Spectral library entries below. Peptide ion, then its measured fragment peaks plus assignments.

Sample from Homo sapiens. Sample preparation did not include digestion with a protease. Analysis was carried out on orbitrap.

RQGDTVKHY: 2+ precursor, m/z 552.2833
110.071 100 Imm-H
112.051 17
112.087 5 Imm-R-NH3
115.087 5
127.039 5
127.087 4
129.102 50
136.062 8
136.076 11 Imm-Y
138.066 4
143.118 3
145.097 3
147.113 4
152.057 5
156.077 28
157.108 6
159.113 3
171.077 3
175.119 4
199.071 2
199.108 3
201.123 8 TV internal
226.119 3
226.155 2
227.027 2
227.103 2
231.124 54
235.119 2
239.114 2
240.135 3
240.146 3
258.109 2
258.146 2
259.165 4
266.162 2 KH internal
268.141 4 b(2)-NH3
273.135 6
275.125 6
301.129 11 y(2)-H2O
319.140 45 y(2)
355.162 3
359.215 3
360.199 2
367.139 11
367.159 4
371.167 5
376.963 13
394.173 2
416.236 3
431.187 2
434.749 4
435.004 3
435.335 2
439.236 5
440.189 15 b(4)-NH3
444.228 3
453.344 2
457.216 30 b(4)
461.747 3 b(8)++
466.748 4
470.951 6
479.266 2
488.211 9
488.276 2
512.738 6
514.237 3
530.267 2 a(5)
534.232 2
534.768 8
540.254 2 b(5)-H2O
541.238 3 b(5)-NH3
543.280 3 p-H2O++
557.279 2
558.264 10 b(5)
570.794 10
585.310 2
592.816 3
612.309 4
629.337 17 y(5)-H2O
639.320 3 b(6)-H2O
640.309 3 b(6)-NH3
644.236 3
656.348 4
657.331 21 b(6)
674.359 63
741.400 4
767.416 3 b(7)-H2O
768.400 17 b(7)-NH3
785.427 79 b(7)
825.160 2
835.437 2
868.486 3
878.495 8
894.490 27
904.475 51 b(8)-H2O
932.487 2
940.496 15
1042.444 7
1059.464 16
1065.544 3
Probability: 99%

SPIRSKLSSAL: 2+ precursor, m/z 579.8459
110.071 11
112.087 7 Imm-R-NH3
113.071 5
120.081 11
129.102 18
131.081 16
132.102 36 y(1)
136.076 23
147.076 8
157.061 9
157.097 27 a(2)
157.109 5
159.076 19
175.071 9
183.149 5
185.092 16 b(2)
201.123 6
203.081 12
203.139 29 y(2)
227.028 6
228.098 15
265.164 10
270.145 7
335.206 7 b(6)++
347.206 5
361.719 6
365.145 5
370.724 6
382.723 6
405.258 5
406.215 8
421.266 13
426.258 8 b(8)-H2O++
435.263 16 b(8)++
437.251 6 b(4)-NH3
446.772 5
448.273 6
454.242 6
454.278 19 b(4)
460.770 12
464.783 6
469.774 17 b(9)-H2O++
496.287 5
498.747 29
500.802 6
501.243 10
514.300 7 b(10)++
523.305 15
536.329 7 y(10)++
540.323 6
541.310 8 b(5)
558.336 35
582.374 5 PIRSK internal
659.315 10
669.404 52 b(6)
695.419 23
705.409 6 y(7)
730.422 8
738.426 5
740.441 5
754.493 46 a(7)
756.436 7
764.479 100 b(7)-H2O
782.488 64 b(7)
811.423 6
823.513 10
825.535 18
827.477 6
839.513 5
841.526 12 a(8)
843.504 11 y(8)-H2O
844.489 6 y(8)-NH3
851.509 17 b(8)-H2O
854.460 5
861.517 5 y(8)
869.520 22 b(8)
877.526 10
882.458 6
910.550 6
916.354 5
928.559 15 a(9)
938.542 6 b(9)-H2O
940.553 10
956.556 21 b(9)
974.505 10
981.583 29
999.593 64 a(10)
1002.538 23
1009.577 11 b(10)-H2O
1027.585 5 b(10)
1028.526 31
1045.544 56
1045.601 8
1099.589 5
1112.677 14
1137.568 34
1141.614 23
1158.635 52
1158.690 28 p
1179.608 10
Probability: 99%

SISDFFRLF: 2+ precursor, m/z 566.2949
110.071 6
115.087 2
120.081 40 Imm-F
128.107 7
136.076 21
137.060 3
143.118 2
157.061 2
165.055 5
166.086 5 y(1)
169.097 2
173.128 100 a(2)
175.071 2 SD-CO internal
182.081 6
184.073 5
187.144 2
197.128 3
201.123 11 b(2)
203.066 3 SD internal
203.121 4
205.117 2
207.113 2
211.096 2
213.160 1
215.139 2
217.134 10
223.166 2
225.171 1
231.116 1
233.165 4
235.108 2
239.150 1
242.186 1
245.129 5
257.102 2
257.197 13
261.160 3 y(2)-H2O
267.150 3 FF-CO internal
279.171 2 y(2)
287.151 7
295.144 2 FF internal
297.185 1
310.176 1
310.213 2
315.195 2
317.176 3
321.156 2
322.187 1
332.671 1
333.206 1
338.183 2
350.135 7 SDF internal
358.212 3
387.272 2
388.229 1
400.234 1
407.243 2
418.245 4 y(3)-NH3
425.253 3
434.219 5
435.272 5 y(3)
437.251 5
451.245 4 FFR internal
469.207 1
497.204 1 SDFF internal
534.340 3
547.368 1
549.244 1
550.335 14
564.328 1 y(4)-H2O
582.340 14 y(4)
607.347 1
625.310 2
631.393 7
636.277 3
653.304 11
671.314 1
697.404 23
721.368 1
729.408 43 y(5)
731.412 5
738.393 4
753.349 1
766.389 3
777.425 10
784.398 7
794.456 27
821.444 2
827.409 1 y(6)-NH3
844.435 12 y(6)
853.420 1 b(7)
894.476 5
913.454 3 y(7)-H2O
931.467 77 y(7)
940.479 14
941.449 2
984.507 5
1087.551 4
Probability: 99%

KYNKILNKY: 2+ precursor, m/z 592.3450
110.071 10
111.044 6
120.081 2
129.055 3
129.102 100
133.086 13
136.076 27 Imm-Y
141.055 3
147.076 2
147.113 2
155.070 8
165.055 3
169.049 2
177.112 4
182.081 4 y(1)
184.073 3
197.165 3
199.097 4
209.092 7
223.108 10
225.112 2
226.119 18
227.175 2
235.144 2
243.145 17
247.145 6
251.103 5
261.133 3
263.139 2
264.171 2 a(2)
273.111 2
274.156 3 b(2)-H2O
278.114 4
287.150 2
292.130 2
292.166 3 b(2)
293.150 3 y(2)-NH3
303.146 2
308.125 2
310.177 11 y(2)
318.145 2
334.176 2
338.219 4
339.203 3
341.218 2 ILN internal
355.069 2
356.229 9 NKI internal
361.187 4
367.209 3
388.198 3 b(3)-H2O
389.182 8 b(3)-NH3
395.240 6
405.177 2
406.209 8 b(3)
407.193 3 y(3)-NH3
424.219 5 y(3)
432.187 3
458.203 3
469.312 5 NKIL internal
476.213 2
493.296 3 b(8)-NH3++
501.282 5
502.267 4
503.226 3
514.299 14
517.278 2 b(4)-NH3
519.292 9 y(4)-H2O
534.303 9 b(4)
537.304 4 y(4)
566.330 2
575.322 2
583.352 2
612.351 2
619.394 3 a(5)
629.377 10 b(5)-H2O
630.321 3
630.364 4 b(5)-NH3
632.376 7
647.389 7 b(5)
669.309 10
711.451 2
731.364 2
742.463 2 b(6)-H2O
743.446 4 b(6)-NH3
746.419 3
760.469 8 b(6)
778.483 3 y(6)
801.421 3
830.409 2
832.414 6
857.487 9 b(7)-NH3
874.514 6 b(7)
892.525 7 y(7)
931.480 5
1020.620 2
1038.568 4 y(8)-NH3
1055.584 3 y(8)
1166.654 4
1179.485 3
1179.619 2
Probability: 99%

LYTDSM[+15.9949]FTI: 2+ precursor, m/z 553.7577
110.071 4
119.049 1
120.081 12 Imm-F
130.065 1
132.102 2 y(1)
136.076 33 Imm-Y
159.092 1
166.086 3
169.097 1
178.086 3
184.073 7
203.081 2
207.113 2
223.108 27
227.027 3
227.037 2
233.132 1
244.214 1
249.160 3 a(2)
251.103 4
257.197 5
277.155 2 b(2)
294.179 1
358.161 2
369.127 1
377.260 1
380.667 2
393.183 2
401.180 1
407.180 1
416.185 8
423.248 1
428.710 2
474.714 2
488.712 1
497.717 6
501.203 1
503.183 2
507.287 1
510.243 2
510.743 2
527.244 5
531.254 1
538.752 1
539.254 2
584.240 2
585.342 2
586.252 2
589.354 2
612.234 2
614.287 6 y(5)
616.264 2
630.246 9
644.260 4
662.400 2
697.324 2
725.318 4
729.311 3 y(6)
732.404 2
741.313 3
743.328 24
754.344 4
759.322 22
784.355 16
800.353 15
812.344 9 y(7)-H2O
820.391 5
830.361 91 y(7)
856.411 14
860.386 2
906.392 8
917.407 5
947.417 16
963.414 20
975.402 7
993.423 100 y(8)
1069.158 1
1090.895 1
1106.506 15 p
1106.775 4
Probability: 99%